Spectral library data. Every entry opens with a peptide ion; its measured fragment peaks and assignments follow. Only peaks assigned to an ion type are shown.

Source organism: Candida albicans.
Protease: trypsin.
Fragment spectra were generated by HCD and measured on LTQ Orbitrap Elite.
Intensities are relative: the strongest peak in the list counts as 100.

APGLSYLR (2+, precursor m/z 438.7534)
136.077 100 [immonium Y]
141.103 27 [a_2]
158.093 15 [y_1-NH3]
169.098 14 [b_2]
175.120 53 [y_1]
226.120 12 [b_3]
288.204 8 [y_2]
403.236 25 [y_7++]
538.303 28 [y_4]
651.389 11 [y_5]
708.408 62 [y_6]
Chance of being right: 0.99